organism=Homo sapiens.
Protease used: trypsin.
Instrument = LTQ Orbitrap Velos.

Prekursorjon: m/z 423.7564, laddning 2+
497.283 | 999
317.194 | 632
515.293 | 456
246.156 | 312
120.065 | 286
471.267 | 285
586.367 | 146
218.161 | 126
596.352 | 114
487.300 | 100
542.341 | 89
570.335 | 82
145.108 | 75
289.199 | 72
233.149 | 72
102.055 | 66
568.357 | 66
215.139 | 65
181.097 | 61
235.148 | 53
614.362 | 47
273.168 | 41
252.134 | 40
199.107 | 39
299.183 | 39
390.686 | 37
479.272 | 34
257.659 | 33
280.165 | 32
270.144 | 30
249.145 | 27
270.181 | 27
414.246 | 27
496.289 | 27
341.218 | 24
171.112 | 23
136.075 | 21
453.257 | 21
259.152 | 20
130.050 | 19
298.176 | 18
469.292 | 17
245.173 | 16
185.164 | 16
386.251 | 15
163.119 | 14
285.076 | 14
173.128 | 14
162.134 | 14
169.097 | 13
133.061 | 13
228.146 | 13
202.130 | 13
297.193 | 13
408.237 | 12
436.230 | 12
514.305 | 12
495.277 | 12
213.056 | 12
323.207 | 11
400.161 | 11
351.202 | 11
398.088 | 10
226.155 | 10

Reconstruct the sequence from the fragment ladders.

The 2+ precursor ion, m/z 423.7564, has neutral mass 845.498 Da.

b series | from N-terminus | start H+ (1.007):
b1 246.156: +245.149 = T with the terminal +144.10
b2 317.194: +71.038 = A
b3 414.246: +97.052 = P
b4 515.293: +101.047 = T
b5 614.362: +99.069 = V
Final b -> MH+ less water: 214.13 = a gap (could be L/I + T, in either order)

From these steps alone: (+144.10)-TAPTV[gap 214.13].

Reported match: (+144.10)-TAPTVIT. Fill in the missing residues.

IT accounts for the 214.13 gap (calc. 214.132).
The whole peptide comes to 845.498 Da, against 845.498 measured.

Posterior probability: 98%
Peak assignments: y1-18 (102.055), y1 (120.065), intact tag (145.108), int. AP (169.097), int. PT-28 (171.112), int. PT-18 (181.097), int. PT (199.107), y2-18 (215.139), a1 (218.161), y2 (233.149), b1 (246.156), int. APT-18 (252.134), int. APT (270.144), int. PTV-18 (280.165), a2 (289.199), int. PTV (298.176), b2-18 (299.183), b2 (317.194), a3 (386.251), b3 (414.246), a4 (487.300), b4-18 (497.283), b4 (515.293), a5 (586.367), b5-18 (596.352), b5 (614.362)